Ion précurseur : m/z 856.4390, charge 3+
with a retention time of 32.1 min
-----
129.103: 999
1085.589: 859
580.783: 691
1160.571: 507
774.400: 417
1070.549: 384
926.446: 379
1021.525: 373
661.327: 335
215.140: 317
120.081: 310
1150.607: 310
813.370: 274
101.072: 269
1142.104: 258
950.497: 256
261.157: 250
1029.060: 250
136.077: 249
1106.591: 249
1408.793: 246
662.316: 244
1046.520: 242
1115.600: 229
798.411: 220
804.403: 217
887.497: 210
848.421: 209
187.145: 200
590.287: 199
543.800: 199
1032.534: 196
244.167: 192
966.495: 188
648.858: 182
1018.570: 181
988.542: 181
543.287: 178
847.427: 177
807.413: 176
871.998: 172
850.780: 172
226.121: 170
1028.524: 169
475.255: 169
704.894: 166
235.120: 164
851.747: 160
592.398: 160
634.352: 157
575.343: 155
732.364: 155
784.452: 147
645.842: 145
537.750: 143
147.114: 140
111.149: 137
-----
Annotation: {"imm. Q": 101.072, "imm. F": 120.081, "y1-H2O+": 129.103, "y1+": 147.114, "a2+": 187.145, "b2+": 215.140, "y2+": 261.157, "y4+": 475.255, "y10++": 543.287, "y5+": 590.287, "y6+": 661.327, "y7+": 774.400, "y15-H2O++": 847.427, "y8+": 887.497, "y9+": 988.542, "y10+": 1085.589}
First choice: LTNNGLDKGFFM[Oxidation]QPTILADVDNK
Reliability: 90%
Elemental formula: C113H179N29O37S
Calculated mass: 2566.2737 Da
Error: +8.3 ppm
Matched intensity: 35%
Source protein: Aldehyde dehydrogenase B (DEACI_0771, A0A8S0WW96)
Position in protein: 358-380
Taxon: Acididesulfobacillus acetoxydans
Precursor neutral mass: 2566.295 Da
Order not fixed by the main ion series: L1-T2, N3-Q13, V20-D21

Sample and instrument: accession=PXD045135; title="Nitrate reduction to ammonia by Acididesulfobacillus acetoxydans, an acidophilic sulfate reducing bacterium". Sample organism: Acididesulfobacillus acetoxydans. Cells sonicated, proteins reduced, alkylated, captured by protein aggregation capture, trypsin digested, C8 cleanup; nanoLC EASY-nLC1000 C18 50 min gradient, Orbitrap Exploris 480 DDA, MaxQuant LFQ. Recorded for this sample: strain: DSM 29876; material: cells; medium: anoxic basal medium with glycerol and yeast extract; time: mid-exponential phase; treatment: sulfate as electron acceptor (20 mM sulfate). The digestion used trypsin. The instrument in this experiment was Orbitrap Exploris 480; ions were fragmented by HCD.